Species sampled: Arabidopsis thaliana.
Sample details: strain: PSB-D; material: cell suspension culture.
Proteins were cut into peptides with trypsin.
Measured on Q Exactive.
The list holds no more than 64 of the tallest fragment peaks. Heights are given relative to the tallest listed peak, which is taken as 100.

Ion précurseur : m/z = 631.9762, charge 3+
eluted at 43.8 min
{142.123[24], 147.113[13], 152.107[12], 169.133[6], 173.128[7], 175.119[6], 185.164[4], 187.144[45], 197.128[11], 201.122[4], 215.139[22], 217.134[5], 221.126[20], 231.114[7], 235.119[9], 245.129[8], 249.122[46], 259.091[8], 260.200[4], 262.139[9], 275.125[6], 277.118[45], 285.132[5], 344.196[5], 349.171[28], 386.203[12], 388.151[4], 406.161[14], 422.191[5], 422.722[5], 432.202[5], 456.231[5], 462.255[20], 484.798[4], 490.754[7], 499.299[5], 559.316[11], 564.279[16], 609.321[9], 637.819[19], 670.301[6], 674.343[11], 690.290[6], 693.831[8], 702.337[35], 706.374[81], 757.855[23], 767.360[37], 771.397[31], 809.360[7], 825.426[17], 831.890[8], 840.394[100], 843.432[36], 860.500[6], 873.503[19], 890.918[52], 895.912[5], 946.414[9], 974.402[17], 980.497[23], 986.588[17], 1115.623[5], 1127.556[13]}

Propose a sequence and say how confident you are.
LTFEEFFHHPFLSDK
Reliability: very strong
Other candidates: none close

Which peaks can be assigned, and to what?
* 147.113 = y(1)
* 173.128 = LS-CO internal
* 187.144 = a(2)
* 197.128 = b(2)-H2O
* 201.122 = LS internal
* 215.139 = b(2)
* 217.134 = PF-CO internal
* 221.126 = TF-CO internal
* 231.114 = TF-H2O internal
* 235.119 = HP internal
* 245.129 = PF internal
* 249.122 = TF internal
* 259.091 = EE internal
* 262.139 = y(2)
* 275.125 = HH internal
* 277.118 = FE internal
* 285.132 = FH internal
* 344.196 = b(3)-H2O
* 349.171 = y(3)
* 388.151 = FEE-H2O internal
* 406.161 = FEE internal
* 422.191 = FHH internal
* 432.202 = FFH internal
* 462.255 = y(4)
* 490.754 = y(8)++
* 564.279 = y(9)++
* 609.321 = y(5)
* 637.819 = y(10)++
* 693.831 = y(11)-NH3++
* 702.337 = y(11)++
* 706.374 = y(6)
* 757.855 = y(12)-H2O++
* 767.360 = b(6)
* 825.426 = y(7)-H2O
* 831.890 = y(13)-NH3++
* 840.394 = y(13)++
* 843.432 = y(7)
* 890.918 = y(14)++
* 980.497 = y(8)
* 1127.556 = y(9)